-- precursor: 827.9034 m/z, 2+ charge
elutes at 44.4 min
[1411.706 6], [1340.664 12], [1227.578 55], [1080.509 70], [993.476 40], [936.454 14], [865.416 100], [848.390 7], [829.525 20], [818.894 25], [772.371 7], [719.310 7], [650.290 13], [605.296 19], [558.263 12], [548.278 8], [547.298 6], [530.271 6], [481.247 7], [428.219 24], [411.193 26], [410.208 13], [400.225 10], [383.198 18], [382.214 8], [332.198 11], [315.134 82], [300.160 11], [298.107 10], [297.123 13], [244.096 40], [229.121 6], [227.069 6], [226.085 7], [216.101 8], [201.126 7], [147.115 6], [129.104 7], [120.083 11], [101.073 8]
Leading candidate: QDALFSGAPYGSENAK
Match confidence: 99%
Mods: none
Chemical formula: C72H107N19O26
Backbone bonds with an ion: 11 of 15
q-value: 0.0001
Taxon: Leuconostoc gelidum
Observed mass: 1653.792 Da
Order not shown by the fragments: Q1-D2, P9-Y10, S12-E13, N14-A15
Identified fragments:
101.073 a1+
120.083 immonium F
129.104 y1-H2O+
147.115 y1+
201.126 y2-NH3+
216.101 a2+
226.085 b2-H2O+
227.069 b2-NH3+
244.096 b2+
297.123 b3-H2O+
298.107 b3-NH3+
300.160 int. DAL
315.134 b3+
332.198 y3+
400.225 a4+
410.208 b4-H2O+
411.193 b4-NH3+
428.219 b4+
548.278 y5+
558.263 b5-NH3+
605.296 y6+
772.371 b8-H2O+
818.894 parent-H2O++
848.390 y8-NH3+
865.416 y8+
936.454 y9+
993.476 y10+
1080.509 y11+
1227.578 y12+
1340.664 y13+
1411.706 y14+

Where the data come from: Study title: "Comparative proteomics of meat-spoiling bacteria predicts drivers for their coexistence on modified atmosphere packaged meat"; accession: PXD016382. Experimental condition: material: bacterial cells; medium: meat simulation medium; time: exponential growth phase. Cleavage enzyme: trypsin. Acquisition details: instrument Q Exactive HF-X, fragmentation HCD.